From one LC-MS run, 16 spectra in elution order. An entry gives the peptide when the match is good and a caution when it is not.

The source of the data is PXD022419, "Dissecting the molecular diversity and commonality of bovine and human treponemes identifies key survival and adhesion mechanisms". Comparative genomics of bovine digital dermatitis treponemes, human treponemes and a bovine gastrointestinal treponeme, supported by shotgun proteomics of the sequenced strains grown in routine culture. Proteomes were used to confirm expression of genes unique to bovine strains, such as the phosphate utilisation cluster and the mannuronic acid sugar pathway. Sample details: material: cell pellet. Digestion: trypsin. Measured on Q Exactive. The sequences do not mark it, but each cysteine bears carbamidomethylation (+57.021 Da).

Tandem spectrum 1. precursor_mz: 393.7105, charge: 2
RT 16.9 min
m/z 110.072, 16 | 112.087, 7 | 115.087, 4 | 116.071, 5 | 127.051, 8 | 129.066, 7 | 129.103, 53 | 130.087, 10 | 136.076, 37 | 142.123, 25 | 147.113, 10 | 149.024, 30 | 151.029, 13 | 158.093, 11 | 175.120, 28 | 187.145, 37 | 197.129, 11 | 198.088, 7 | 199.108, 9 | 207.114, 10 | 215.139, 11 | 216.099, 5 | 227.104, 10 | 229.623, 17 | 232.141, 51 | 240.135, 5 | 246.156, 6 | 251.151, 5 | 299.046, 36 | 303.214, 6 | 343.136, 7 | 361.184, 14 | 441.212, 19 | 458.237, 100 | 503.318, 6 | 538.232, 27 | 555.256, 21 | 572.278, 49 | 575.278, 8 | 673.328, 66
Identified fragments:
| m/z | ion |
|---|---|
| 175.120 | y1+ |
| 232.141 | y2+ |
| 361.184 | y3+ |
| 458.237 | y4+ |
| 229.623 | y4++ |
| 572.278 | y5+ |
| 673.328 | y6+ |
| 215.139 | b2+ |
| 158.093 | y1-NH3+ |
| 441.212 | y4-NH3+ |
| 555.256 | y5-NH3+ |
| 197.129 | b2-H2O+ |
| 187.145 | a2+ |
| 198.088 | TN-H2O internal |
| 199.108 | PE-CO internal |
| 216.099 | TN internal |
| 227.104 | PE internal |
| 112.087 | Imm-R-NH3 |
Putative peptide: ITNPEGR
How sure: 0.99
Intensity explained: 59%
Backbone bonds with an ion: 6 of 6

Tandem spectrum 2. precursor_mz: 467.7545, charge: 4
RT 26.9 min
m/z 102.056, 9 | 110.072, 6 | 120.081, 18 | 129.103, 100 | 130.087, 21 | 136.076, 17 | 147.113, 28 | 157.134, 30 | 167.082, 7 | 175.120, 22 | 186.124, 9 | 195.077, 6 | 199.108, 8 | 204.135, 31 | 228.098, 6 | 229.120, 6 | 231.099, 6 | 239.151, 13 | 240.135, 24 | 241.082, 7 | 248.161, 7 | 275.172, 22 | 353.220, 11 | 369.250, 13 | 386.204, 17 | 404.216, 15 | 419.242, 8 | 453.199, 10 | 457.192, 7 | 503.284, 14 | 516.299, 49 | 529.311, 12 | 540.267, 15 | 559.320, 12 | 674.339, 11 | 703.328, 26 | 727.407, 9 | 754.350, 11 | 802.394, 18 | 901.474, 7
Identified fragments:
| m/z | ion |
|---|---|
| 147.113 | y1+ |
| 204.135 | y2+ |
| 275.172 | y3+ |
| 404.216 | y4+ |
| 503.284 | y5+ |
| 129.103 | y1-H2O+ |
| 130.087 | y1-NH3+ |
| 186.124 | y2-H2O+ |
| 386.204 | y4-H2O+ |
| 727.407 | y7-NH3+ |
| 239.151 | b2-H2O+ |
| 240.135 | b2-NH3+ |
| 353.220 | b3-NH3+ |
| 754.350 | PEERNQ internal |
| 102.056 | Imm-E |
Putative peptide: QKLEPEERNQLVEAGK
How sure: 0.90
Intensity explained: 50%
Backbone bonds with an ion: 5 of 15

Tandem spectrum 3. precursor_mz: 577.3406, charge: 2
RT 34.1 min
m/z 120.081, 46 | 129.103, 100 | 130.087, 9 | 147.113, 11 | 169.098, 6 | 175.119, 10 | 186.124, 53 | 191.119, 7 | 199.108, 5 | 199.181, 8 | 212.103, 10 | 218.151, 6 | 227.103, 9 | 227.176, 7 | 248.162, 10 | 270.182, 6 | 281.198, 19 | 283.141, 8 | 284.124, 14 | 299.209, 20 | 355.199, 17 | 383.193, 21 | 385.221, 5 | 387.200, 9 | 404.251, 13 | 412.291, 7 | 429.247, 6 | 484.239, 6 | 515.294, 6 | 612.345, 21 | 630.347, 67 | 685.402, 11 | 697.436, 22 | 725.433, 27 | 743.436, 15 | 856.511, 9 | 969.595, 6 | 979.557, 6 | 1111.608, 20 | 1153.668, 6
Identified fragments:
| m/z | ion |
|---|---|
| 147.113 | y1+ |
| 218.151 | y2+ |
| 429.247 | y4+ |
| 385.221 | b3+ |
| 612.345 | b6+ |
| 725.433 | b7+ |
| 129.103 | y1-H2O+ |
| 130.087 | y1-NH3+ |
| 979.557 | y10-H2O+ |
| 697.436 | a7+ |
| 1153.668 | p+ |
Putative peptide: RLDVAGLPNAK
How sure: 0.90
Intensity explained: 33%
Backbone bonds with an ion: 5 of 10
Looks chimeric with: GKIIIPEGVTK [z=2] - b2+ 186.124, y2+ 248.162, b3+ 299.209, y4+ 404.251, b4+ 412.291, y6+ 630.347, y7+ 743.436, y8+ 856.511, y9+ 969.595

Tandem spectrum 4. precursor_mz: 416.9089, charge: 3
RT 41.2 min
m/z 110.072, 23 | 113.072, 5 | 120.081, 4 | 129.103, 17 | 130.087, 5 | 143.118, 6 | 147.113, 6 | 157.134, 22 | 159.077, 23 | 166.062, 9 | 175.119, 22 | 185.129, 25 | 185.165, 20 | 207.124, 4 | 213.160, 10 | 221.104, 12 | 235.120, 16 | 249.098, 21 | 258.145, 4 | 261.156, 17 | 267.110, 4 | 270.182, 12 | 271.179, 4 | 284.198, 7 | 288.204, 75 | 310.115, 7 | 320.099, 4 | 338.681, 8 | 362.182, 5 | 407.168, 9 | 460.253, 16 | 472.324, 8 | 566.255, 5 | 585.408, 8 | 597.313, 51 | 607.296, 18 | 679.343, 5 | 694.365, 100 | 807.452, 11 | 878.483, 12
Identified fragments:
| m/z | ion |
|---|---|
| 175.119 | y1+ |
| 288.204 | y2+ |
| 460.253 | y4+ |
| 597.313 | y5+ |
| 694.365 | y6+ |
| 807.452 | y7+ |
| 878.483 | y8+ |
| 159.077 | b2+ |
| 258.145 | b3+ |
| 271.179 | y2-NH3+ |
| 338.681 | y6-H2O++ |
| 157.134 | IA-CO internal |
| 185.129 | IA internal |
| 185.165 | VI-CO internal |
| 207.124 | PH-CO internal |
| 213.160 | VI internal |
| 235.120 | PH internal |
| 270.182 | GVI internal |
| 284.198 | VIA internal |
| 310.115 | HGD internal |
| 407.168 | PHGD internal |
| 110.072 | Imm-H |
Putative peptide: TGVIALPHGDLR
How sure: 0.99
Intensity explained: 75%
Backbone bonds with an ion: 9 of 11

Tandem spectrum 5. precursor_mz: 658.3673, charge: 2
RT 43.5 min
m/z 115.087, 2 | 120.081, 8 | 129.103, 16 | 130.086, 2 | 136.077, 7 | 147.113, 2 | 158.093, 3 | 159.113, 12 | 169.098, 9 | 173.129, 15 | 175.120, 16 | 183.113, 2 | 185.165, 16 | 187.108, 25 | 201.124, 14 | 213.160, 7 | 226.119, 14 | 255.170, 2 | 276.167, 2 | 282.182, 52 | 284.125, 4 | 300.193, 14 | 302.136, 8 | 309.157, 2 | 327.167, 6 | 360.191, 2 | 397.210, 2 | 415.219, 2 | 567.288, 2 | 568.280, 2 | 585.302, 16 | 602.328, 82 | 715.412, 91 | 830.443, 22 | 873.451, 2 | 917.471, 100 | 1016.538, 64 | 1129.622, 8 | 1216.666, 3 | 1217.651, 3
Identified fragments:
| m/z | ion |
|---|---|
| 175.120 | y1+ |
| 276.167 | y2+ |
| 602.328 | y5+ |
| 715.412 | y6+ |
| 830.443 | y7+ |
| 917.471 | y8+ |
| 1016.538 | y9+ |
| 1129.622 | y10+ |
| 1216.666 | y11+ |
| 187.108 | b2+ |
| 300.193 | b3+ |
| 158.093 | y1-NH3+ |
| 360.191 | y3-NH3+ |
| 585.302 | y5-NH3+ |
| 169.098 | b2-H2O+ |
| 282.182 | b3-H2O+ |
| 159.113 | a2+ |
| 173.129 | SI-CO internal |
| 183.113 | SI-H2O internal |
| 185.165 | IV-CO internal |
| 201.124 | SI internal |
| 213.160 | IV internal |
| 226.119 | PQ internal |
| 284.125 | VSD-H2O internal |
| 302.136 | VSD internal |
| 309.157 | PQT-H2O internal |
| 327.167 | PQT internal |
| 415.219 | IVSD internal |
Putative peptide: VSIVSDIPQTTR
How sure: 0.99
Intensity explained: 92%
Backbone bonds with an ion: 9 of 11

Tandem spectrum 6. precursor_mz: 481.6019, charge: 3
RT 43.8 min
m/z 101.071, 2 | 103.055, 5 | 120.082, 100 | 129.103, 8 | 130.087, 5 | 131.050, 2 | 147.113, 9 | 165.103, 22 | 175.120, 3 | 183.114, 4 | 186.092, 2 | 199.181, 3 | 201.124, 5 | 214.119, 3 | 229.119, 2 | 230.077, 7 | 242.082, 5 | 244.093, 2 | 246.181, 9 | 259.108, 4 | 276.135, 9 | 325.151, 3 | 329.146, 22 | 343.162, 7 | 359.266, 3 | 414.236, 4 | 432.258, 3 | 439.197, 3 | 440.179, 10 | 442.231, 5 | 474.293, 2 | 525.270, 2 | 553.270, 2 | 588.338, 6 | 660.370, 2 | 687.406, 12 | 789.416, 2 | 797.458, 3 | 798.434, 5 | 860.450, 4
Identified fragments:
| m/z | ion |
|---|---|
| 175.120 | y1+ |
| 432.258 | y3+ |
| 660.370 | y5+ |
| 789.416 | y6+ |
| 860.450 | y7+ |
| 199.181 | a2+ |
| 101.071 | Imm-Q |
Putative peptide: LLQDIAEIDKER
How sure: 0.90
Intensity explained: 6%
Backbone bonds with an ion: 5 of 11
Looks chimeric with: FQVNDIVK [z=2] - y1+ 147.113, y2+ 246.181, b2+ 276.135, y3+ 359.266, y4+ 474.293, y5+ 588.338, y6+ 687.406

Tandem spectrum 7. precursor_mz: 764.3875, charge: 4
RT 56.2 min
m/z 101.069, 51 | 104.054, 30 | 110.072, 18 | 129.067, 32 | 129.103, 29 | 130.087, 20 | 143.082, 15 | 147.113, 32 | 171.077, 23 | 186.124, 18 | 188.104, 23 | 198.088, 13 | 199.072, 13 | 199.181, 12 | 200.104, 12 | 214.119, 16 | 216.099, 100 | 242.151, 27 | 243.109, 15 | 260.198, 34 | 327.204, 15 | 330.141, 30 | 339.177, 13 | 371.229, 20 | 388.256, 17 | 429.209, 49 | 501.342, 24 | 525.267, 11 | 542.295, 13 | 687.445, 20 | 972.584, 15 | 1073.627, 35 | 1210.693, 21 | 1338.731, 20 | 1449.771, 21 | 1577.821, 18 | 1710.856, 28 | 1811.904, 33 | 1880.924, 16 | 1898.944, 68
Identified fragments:
| m/z | ion |
|---|---|
| 147.113 | y1+ |
| 260.198 | y2+ |
| 388.256 | y3+ |
| 501.342 | y4+ |
| 687.445 | y6+ |
| 972.584 | y9+ |
| 1073.627 | y10+ |
| 1210.693 | y11+ |
| 1338.731 | y13+ |
| 1710.856 | y16+ |
| 1811.904 | y17+ |
| 1898.944 | y18+ |
| 216.099 | b2+ |
| 330.141 | b3+ |
| 429.209 | b4+ |
| 542.295 | b5+ |
| 129.103 | y1-H2O+ |
| 130.087 | y1-NH3+ |
| 371.229 | y3-NH3+ |
| 1449.771 | y14-NH3+ |
| 1577.821 | y15-H2O+ |
| 1880.924 | y18-H2O+ |
| 198.088 | b2-H2O+ |
| 199.072 | b2-NH3+ |
| 525.267 | b5-NH3+ |
| 188.104 | a2+ |
| 129.067 | GA internal |
| 186.124 | NV-CO internal |
| 200.104 | AQ internal |
| 214.119 | NV internal |
| 242.151 | LQ internal |
| 243.109 | QN internal |
| 327.204 | NVL internal |
| 104.054 | Imm-M |
| 110.072 | Imm-H |
Putative peptide: NTNVLLGAQNMSTDEQGAHTGEVSVLQLK
How sure: 0.99
Intensity explained: 89%
Backbone bonds with an ion: 16 of 28

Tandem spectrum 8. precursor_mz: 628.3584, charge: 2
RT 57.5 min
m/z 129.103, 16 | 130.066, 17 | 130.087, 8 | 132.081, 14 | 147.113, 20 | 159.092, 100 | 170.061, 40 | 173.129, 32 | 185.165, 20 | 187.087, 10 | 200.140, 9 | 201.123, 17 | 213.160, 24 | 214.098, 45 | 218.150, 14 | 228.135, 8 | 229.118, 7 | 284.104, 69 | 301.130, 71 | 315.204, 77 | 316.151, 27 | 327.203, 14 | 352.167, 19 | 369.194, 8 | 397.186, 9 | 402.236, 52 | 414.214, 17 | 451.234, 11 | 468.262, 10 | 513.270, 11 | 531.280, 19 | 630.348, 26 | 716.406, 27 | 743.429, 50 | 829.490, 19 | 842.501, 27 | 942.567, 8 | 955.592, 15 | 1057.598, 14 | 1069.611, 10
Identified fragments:
| m/z | ion |
|---|---|
| 147.113 | y1+ |
| 218.150 | y2+ |
| 315.204 | y3+ |
| 402.236 | y4+ |
| 531.280 | y5+ |
| 630.348 | y6+ |
| 743.429 | y7+ |
| 842.501 | y8+ |
| 955.592 | y9+ |
| 301.130 | b2+ |
| 414.214 | b3+ |
| 129.103 | y1-H2O+ |
| 130.087 | y1-NH3+ |
| 200.140 | y2-H2O+ |
| 201.123 | y2-NH3+ |
| 513.270 | y5-H2O+ |
| 284.104 | b2-NH3+ |
| 397.186 | b3-NH3+ |
| 185.165 | LV-CO internal |
| 213.160 | LV internal |
| 228.135 | NL internal |
| 229.118 | VE internal |
| 316.151 | VES internal |
| 327.203 | NLV internal |
| 159.092 | Imm-W |
Putative peptide: WNLVIVESPAK
How sure: 0.99
Intensity explained: 72%
Backbone bonds with an ion: 9 of 10

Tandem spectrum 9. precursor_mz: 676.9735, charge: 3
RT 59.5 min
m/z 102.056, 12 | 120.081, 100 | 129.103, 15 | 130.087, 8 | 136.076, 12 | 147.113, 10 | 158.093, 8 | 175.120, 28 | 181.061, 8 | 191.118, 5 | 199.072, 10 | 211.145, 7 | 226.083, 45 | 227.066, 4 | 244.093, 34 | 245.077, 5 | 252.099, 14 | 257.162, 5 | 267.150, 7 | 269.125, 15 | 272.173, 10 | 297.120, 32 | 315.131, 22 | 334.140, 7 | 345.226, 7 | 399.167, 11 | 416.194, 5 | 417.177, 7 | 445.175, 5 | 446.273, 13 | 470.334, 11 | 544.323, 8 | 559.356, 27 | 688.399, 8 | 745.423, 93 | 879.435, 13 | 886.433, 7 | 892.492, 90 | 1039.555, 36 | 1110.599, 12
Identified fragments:
| m/z | ion |
|---|---|
| 175.120 | y1+ |
| 544.323 | y5+ |
| 879.435 | y8+ |
| 158.093 | y1-NH3+ |
| 102.056 | Imm-E |
| 136.076 | Imm-Y |
Putative peptide: SGDEVECM[Oxidation]ILGYDIQAGR
How sure: 0.60
Looks chimeric with: ENAFFGEITAVR [z=2] - b2+ 244.093, b3+ 315.131, y3+ 345.226, y4+ 446.273, y5+ 559.356, y6+ 688.399, y7+ 745.423, y8+ 892.492, y9+ 1039.555, y10+ 1110.599

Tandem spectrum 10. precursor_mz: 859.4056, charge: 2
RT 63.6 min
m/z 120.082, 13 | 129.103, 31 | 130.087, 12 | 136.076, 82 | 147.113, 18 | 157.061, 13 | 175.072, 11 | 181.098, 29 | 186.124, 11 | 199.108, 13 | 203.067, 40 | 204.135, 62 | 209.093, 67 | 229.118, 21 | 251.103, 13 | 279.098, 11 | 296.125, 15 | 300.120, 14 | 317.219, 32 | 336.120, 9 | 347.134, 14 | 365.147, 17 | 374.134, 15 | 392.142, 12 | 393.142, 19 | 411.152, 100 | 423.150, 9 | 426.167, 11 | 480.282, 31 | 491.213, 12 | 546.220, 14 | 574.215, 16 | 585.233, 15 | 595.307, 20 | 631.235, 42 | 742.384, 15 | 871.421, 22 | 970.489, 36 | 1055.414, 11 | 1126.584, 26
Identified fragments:
| m/z | ion |
|---|---|
| 147.113 | y1+ |
| 204.135 | y2+ |
| 317.219 | y3+ |
| 480.282 | y4+ |
| 595.307 | y5+ |
| 742.384 | y6+ |
| 871.421 | y7+ |
| 970.489 | y8+ |
| 1126.584 | y10+ |
| 129.103 | y1-H2O+ |
| 130.087 | y1-NH3+ |
| 186.124 | y2-H2O+ |
| 209.093 | b2-H2O+ |
| 296.125 | b3-H2O+ |
| 411.152 | b4-H2O+ |
| 574.215 | b5-H2O+ |
| 631.235 | b6-H2O+ |
| 199.108 | a2+ |
| 175.072 | SD-CO internal |
| 203.067 | SD internal |
| 229.118 | VE internal |
| 251.103 | DY-CO internal |
| 279.098 | DY internal |
| 300.120 | PSD internal |
| 336.120 | DYG internal |
| 423.150 | SDYG internal |
| 426.167 | FDY internal |
| 491.213 | VEFD internal |
| 120.082 | Imm-F |
| 136.076 | Imm-Y |
Putative peptide: EPSDYGVVEFDYLGK
How sure: 0.99
Intensity explained: 84%
Backbone bonds with an ion: 9 of 14

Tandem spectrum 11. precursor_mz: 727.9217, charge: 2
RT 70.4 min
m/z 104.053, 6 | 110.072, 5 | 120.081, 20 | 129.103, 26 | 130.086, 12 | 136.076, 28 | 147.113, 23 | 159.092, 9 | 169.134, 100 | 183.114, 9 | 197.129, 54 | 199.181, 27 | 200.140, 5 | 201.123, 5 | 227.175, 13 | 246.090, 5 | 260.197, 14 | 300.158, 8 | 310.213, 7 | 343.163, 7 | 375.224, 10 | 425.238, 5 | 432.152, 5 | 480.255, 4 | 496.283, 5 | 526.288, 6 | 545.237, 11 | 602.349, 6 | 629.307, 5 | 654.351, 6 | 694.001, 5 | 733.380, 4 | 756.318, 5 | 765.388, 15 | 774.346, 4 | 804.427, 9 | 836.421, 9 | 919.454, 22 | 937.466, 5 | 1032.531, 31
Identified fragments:
| m/z | ion |
|---|---|
| 147.113 | y1+ |
| 260.197 | y2+ |
| 375.224 | y3+ |
| 602.349 | y5+ |
| 804.427 | y7+ |
| 919.454 | y8+ |
| 1032.531 | y9+ |
| 227.175 | b2+ |
| 129.103 | y1-H2O+ |
| 130.086 | y1-NH3+ |
| 199.181 | a2+ |
| 300.158 | IDA internal |
| 310.213 | LPV internal |
| 343.163 | NID internal |
| 425.238 | PVID internal |
| 432.152 | DAMN internal |
| 104.053 | Imm-M |
Putative peptide: ILPVIDAMNIDLK
How sure: 0.99
Intensity explained: 41%
Backbone bonds with an ion: 8 of 12

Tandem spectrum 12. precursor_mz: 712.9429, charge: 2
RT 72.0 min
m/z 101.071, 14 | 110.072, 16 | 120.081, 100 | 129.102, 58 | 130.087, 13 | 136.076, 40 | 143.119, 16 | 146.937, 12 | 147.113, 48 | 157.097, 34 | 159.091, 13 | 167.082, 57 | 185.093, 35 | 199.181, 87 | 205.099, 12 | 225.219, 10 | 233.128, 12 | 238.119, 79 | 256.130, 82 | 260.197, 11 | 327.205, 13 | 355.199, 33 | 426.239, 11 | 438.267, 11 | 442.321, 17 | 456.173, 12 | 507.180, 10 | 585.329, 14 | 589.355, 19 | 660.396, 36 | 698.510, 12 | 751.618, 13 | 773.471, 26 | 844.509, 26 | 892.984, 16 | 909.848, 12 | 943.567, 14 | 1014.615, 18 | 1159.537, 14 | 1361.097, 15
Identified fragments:
| m/z | ion |
|---|---|
| 147.113 | y1+ |
| 260.197 | y2+ |
| 589.355 | y5+ |
| 660.396 | y6+ |
| 773.471 | y7+ |
| 844.509 | y8+ |
| 943.567 | y9+ |
| 1014.615 | y10+ |
| 129.102 | y1-H2O+ |
| 130.087 | y1-NH3+ |
| 199.181 | a2+ |
| 238.119 | PSA-H2O internal |
| 256.130 | PSA internal |
| 355.199 | PSAV internal |
Putative peptide: LIPSAVALATEVLK
How sure: 0.99
Intensity explained: 51%
Backbone bonds with an ion: 8 of 13

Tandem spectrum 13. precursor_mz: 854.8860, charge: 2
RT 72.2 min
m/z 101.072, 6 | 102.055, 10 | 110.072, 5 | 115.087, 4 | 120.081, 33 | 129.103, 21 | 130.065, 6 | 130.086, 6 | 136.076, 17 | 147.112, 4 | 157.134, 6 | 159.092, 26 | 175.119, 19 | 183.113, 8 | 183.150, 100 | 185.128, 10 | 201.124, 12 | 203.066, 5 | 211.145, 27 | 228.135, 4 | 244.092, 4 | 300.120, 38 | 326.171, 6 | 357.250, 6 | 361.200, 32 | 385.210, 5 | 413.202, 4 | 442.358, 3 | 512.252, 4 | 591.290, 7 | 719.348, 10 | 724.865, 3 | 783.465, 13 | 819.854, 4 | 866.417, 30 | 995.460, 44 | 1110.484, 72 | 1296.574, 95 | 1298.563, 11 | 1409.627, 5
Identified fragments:
| m/z | ion |
|---|---|
| 175.119 | y1+ |
| 361.200 | y2+ |
| 591.290 | y4+ |
| 719.348 | y5+ |
| 866.417 | y6+ |
| 995.460 | y7+ |
| 1110.484 | y8+ |
| 1296.574 | y9+ |
| 203.066 | b2+ |
| 300.120 | b3+ |
| 413.202 | b4+ |
| 385.210 | a4+ |
| 183.150 | PI-CO internal |
| 211.145 | PI internal |
| 326.171 | DPI internal |
| 512.252 | DPIW internal |
| 101.072 | Imm-Q |
| 102.055 | Imm-E |
| 120.081 | Imm-F |
| 159.092 | Imm-W |
Putative peptide: SDPIWDEFQTEWR
How sure: 0.99
Intensity explained: 79%
Backbone bonds with an ion: 10 of 12

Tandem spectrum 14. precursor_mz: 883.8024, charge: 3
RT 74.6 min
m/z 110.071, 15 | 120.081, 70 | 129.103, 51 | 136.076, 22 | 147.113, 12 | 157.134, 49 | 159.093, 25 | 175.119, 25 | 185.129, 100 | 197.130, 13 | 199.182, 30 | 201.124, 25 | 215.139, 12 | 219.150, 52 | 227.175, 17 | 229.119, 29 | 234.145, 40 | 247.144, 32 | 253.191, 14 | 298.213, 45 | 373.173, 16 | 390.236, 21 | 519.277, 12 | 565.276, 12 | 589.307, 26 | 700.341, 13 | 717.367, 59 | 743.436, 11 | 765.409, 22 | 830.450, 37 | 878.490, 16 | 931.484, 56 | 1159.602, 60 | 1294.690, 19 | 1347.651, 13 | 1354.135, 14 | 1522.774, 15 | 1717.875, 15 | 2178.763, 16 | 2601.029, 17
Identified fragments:
| m/z | ion |
|---|---|
| 147.113 | y1+ |
| 234.145 | y2+ |
| 390.236 | y4+ |
| 519.277 | y5+ |
| 765.409 | y7+ |
| 878.490 | y8+ |
| 185.129 | b2+ |
| 298.213 | b3+ |
| 129.103 | y1-H2O+ |
| 157.134 | a2+ |
| 373.173 | DSGL internal |
| 120.081 | Imm-F |
Putative peptide: LAILDETDSGLDIDATKIVFEGVSK
How sure: 0.90
Intensity explained: 40%
Backbone bonds with an ion: 8 of 24

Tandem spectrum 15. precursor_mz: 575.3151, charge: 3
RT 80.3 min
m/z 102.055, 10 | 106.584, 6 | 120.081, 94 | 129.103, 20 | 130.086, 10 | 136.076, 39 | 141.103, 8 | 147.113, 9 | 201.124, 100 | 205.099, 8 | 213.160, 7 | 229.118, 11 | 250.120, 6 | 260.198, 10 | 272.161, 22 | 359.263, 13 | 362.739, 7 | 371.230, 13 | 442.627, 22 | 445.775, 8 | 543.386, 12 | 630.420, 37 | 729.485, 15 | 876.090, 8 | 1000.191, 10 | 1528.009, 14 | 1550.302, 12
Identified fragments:
| m/z | ion |
|---|---|
| 147.113 | y1+ |
| 260.198 | y2+ |
| 359.263 | y3+ |
| 543.386 | y5+ |
| 630.420 | y6+ |
| 729.485 | y7+ |
| 229.118 | b2+ |
| 129.103 | y1-H2O+ |
| 130.086 | y1-NH3+ |
| 201.124 | a2+ |
| 205.099 | FG internal |
| 213.160 | IV internal |
| 272.161 | SAI internal |
| 371.230 | VSAI internal |
| 102.055 | Imm-E |
| 120.081 | Imm-F |
| 136.076 | Imm-Y |
Putative peptide: DLFGNYGEVVSAIVIK
How sure: 0.90
Intensity explained: 81%
Backbone bonds with an ion: 7 of 15

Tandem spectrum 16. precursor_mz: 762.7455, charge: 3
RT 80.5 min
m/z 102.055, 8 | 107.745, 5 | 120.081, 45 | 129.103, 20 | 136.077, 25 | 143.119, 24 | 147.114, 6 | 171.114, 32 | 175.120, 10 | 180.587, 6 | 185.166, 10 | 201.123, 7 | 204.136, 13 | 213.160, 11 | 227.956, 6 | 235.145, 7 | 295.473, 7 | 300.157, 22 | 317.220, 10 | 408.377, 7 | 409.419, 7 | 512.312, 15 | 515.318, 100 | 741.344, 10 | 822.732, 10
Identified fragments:
| m/z | ion |
|---|---|
| 147.114 | y1+ |
| 204.136 | y2+ |
| 317.220 | y3+ |
| 515.318 | y5+ |
| 171.114 | b2+ |
| 300.157 | b3+ |
| 512.312 | b5+ |
| 129.103 | y1-H2O+ |
| 201.123 | y4-NH3++ |
| 143.119 | a2+ |
| 185.166 | VL-CO internal |
| 213.160 | VL internal |
| 102.055 | Imm-E |
Putative peptide: GLEVLIM[Oxidation]SDEIDDIVIPTIGK
How sure: 0.90
Intensity explained: 66%
Backbone bonds with an ion: 7 of 20